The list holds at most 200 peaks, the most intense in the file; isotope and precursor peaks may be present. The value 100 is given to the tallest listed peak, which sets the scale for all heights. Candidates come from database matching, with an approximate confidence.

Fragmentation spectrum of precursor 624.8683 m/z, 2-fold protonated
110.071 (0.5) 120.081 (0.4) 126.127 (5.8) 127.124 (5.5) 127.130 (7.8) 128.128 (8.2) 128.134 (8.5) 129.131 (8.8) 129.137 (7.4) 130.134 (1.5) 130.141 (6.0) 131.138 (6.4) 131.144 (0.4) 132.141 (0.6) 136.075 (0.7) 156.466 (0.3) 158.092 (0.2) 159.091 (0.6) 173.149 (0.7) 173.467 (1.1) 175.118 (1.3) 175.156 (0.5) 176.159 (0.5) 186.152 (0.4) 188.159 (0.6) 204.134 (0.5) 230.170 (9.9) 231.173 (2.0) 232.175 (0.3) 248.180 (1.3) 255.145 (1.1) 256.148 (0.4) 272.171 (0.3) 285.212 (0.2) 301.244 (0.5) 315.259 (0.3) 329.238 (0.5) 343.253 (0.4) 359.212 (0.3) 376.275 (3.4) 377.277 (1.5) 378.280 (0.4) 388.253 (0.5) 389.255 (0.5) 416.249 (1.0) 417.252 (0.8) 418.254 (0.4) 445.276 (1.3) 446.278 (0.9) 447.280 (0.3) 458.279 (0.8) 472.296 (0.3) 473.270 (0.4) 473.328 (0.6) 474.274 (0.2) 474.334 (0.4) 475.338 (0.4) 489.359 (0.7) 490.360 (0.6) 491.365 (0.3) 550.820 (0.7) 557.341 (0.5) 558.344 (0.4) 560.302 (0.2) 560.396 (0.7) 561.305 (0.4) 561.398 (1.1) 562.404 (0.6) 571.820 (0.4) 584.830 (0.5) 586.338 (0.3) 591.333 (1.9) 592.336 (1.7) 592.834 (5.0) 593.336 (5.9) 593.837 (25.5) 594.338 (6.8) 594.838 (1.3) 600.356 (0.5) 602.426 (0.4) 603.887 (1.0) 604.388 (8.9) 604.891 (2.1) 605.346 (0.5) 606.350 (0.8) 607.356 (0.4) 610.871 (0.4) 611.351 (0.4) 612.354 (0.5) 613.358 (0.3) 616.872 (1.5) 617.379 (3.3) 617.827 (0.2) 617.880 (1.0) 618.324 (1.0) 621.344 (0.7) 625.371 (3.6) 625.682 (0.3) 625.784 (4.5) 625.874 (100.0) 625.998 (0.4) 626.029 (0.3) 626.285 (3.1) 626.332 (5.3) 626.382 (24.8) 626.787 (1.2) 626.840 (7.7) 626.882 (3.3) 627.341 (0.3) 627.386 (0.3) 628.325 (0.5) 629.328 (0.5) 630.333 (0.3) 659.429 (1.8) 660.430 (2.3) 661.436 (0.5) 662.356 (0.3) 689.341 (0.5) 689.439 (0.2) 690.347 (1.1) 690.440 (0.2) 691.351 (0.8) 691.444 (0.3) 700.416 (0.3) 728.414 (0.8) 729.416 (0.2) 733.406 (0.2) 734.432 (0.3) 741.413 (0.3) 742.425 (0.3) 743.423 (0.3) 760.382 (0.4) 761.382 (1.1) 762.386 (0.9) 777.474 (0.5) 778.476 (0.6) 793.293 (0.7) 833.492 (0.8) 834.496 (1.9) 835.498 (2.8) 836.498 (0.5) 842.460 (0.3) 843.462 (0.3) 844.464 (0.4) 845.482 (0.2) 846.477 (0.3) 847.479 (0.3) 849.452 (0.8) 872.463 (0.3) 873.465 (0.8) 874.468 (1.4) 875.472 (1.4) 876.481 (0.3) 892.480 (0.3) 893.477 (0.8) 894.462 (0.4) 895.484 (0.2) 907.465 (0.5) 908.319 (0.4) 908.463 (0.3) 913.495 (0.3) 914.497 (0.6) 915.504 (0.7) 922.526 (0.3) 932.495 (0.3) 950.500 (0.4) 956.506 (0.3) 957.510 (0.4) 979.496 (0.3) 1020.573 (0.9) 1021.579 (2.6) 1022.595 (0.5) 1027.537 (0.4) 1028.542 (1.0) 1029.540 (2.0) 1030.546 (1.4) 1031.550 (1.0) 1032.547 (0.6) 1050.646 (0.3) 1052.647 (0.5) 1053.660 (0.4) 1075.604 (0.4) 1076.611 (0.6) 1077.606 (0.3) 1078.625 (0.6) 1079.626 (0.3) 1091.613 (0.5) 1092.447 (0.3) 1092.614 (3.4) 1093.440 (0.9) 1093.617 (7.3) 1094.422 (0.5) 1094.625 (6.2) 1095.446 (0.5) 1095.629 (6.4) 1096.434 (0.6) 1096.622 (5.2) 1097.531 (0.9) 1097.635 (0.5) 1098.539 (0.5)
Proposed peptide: [+229.1629]-WGSEALK[+229.1629]
Probability correct: 90%
Not ruled out: n/a
PTMs: a TMT 6/10/11-plex tag on the N-terminus and a TMT 6/10/11-plex tag on K7; Chemical formula: C52[13C]8H95N11[15N]2O15; Precursor mass error: -4.7 ppm; Intensity explained: 22%; Protein match: Short/branched chain specific acyl-CoA dehydrogenase, mitochondrial (CTHT_0037110, G0S7P9); Protein positions: 154-160; Observed mass: 1247.722 Da; Residues the ladder does not order: none
Ion assignments: 376.275 -> y1, 489.359 -> y2, 560.396 -> y3, 689.439 -> y4, 833.492 -> y6, 416.249 -> b1, 473.270 -> b2, 560.302 -> b3, 689.341 -> b4, 760.382 -> b5, 873.465 -> b6, 388.253 -> a1, 445.276 -> a2, 159.091 -> imm(W), 230.170 -> whole tag, 126.127 -> reporter, 127.124 -> reporter, 127.130 -> reporter, 128.128 -> reporter, 128.134 -> reporter, 129.131 -> reporter, 129.137 -> reporter, 130.134 -> reporter, 130.141 -> reporter, 131.138 -> reporter, 131.144 -> reporter, 132.141 -> reporter isotope, 231.173 -> whole tag isotope, 232.175 -> whole tag 2nd isotope, 377.277 -> y1 isotope, 378.280 -> y1 2nd isotope, 474.274 -> b2 isotope

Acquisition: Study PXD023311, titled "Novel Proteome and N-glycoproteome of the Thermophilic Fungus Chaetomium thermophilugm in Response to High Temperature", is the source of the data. The sample was taken from Thermochaetoides thermophila. The protease here was trypsin. Instrument and fragmentation method: Q Exactive Plus, HCD.